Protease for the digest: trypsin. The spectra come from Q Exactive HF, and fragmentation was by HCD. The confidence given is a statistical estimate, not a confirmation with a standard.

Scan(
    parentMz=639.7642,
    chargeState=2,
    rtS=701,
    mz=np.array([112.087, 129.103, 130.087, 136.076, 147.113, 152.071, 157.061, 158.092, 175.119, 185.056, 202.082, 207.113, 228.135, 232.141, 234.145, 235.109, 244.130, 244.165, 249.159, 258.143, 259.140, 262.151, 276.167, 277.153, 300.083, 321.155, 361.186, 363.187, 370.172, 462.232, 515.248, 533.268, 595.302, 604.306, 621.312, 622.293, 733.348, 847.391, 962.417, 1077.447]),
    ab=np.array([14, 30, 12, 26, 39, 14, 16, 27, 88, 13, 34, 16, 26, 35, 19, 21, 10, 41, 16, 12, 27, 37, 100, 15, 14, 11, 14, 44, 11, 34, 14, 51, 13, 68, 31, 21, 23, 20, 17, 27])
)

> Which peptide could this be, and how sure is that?
1) SNDDNEAATEGR (confident)

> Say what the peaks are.
175.119 = y1+, 604.306 = y6+, 533.268 = y5+, 232.141 = y2+, 462.232 = y4+, 202.082 = b2+, 158.092 = y1-NH3+, 1077.447 = y10+, 733.348 = y7+, 847.391 = y8+, 962.417 = y9+, 300.083 = b3-NH3+, 361.186 = y3+, 112.087 = imm R-NH3, 185.056 = b2-NH3+, 244.130 = internal-AAT